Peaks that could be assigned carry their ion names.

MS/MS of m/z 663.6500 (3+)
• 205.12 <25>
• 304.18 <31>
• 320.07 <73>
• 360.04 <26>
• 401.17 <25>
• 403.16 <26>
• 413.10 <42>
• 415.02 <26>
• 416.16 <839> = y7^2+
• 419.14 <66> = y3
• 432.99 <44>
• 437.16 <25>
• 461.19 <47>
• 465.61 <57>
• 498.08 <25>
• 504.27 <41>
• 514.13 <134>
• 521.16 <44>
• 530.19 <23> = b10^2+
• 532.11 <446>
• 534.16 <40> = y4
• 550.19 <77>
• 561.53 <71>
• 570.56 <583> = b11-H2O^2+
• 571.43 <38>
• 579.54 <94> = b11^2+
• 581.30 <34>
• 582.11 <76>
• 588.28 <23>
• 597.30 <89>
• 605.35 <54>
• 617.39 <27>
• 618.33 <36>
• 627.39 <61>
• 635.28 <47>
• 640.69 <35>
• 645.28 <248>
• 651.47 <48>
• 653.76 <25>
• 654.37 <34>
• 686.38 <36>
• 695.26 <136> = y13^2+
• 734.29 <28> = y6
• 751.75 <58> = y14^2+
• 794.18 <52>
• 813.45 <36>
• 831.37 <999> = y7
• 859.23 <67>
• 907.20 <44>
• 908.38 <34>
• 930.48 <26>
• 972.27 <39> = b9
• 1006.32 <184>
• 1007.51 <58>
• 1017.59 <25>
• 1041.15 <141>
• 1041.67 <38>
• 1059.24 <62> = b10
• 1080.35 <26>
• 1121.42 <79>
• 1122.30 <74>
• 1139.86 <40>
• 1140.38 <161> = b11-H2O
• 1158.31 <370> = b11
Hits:
- ELDELGSDLSVPEADFPR - near certain, 99%
Chemical formula: C86H133N21O33
Error: -4.7 ppm
Intensity explained: 53%
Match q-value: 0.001
Protein: Aspartate--tRNA(Asp/Asn) ligase (aspS, O07683)
Protein's organism: Halobacterium salinarum
Observed mass: 1987.928 Da
Order not fixed by the main ion series: E1-E4, G6-L9, E13-A14, F16-R18

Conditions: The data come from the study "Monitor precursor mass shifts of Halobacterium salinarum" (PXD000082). Species listed for the study: Halobacterium salinarum and Homo sapiens. The study monitors systematic precursor mass shifts in high-resolution LC-MS/MS proteomics data, using tryptic digests of Halobacterium salinarum NRC-1 lysates, including a gas vesicle-depleted lysate, and human lung adenocarcinoma cell line lysates. This run is a gas vesicle-depleted lysate of H. salinarum NRC-1. Experimental condition: strain: NRC-1; material: gas vesicle-depleted cell lysate; medium: complex Halobacterium medium with trace metals (CM+). The protease here was trypsin. Fragmentation: CID; instrument: LTQ Orbitrap. MS2 resolution: low (0.5 m/z tolerance).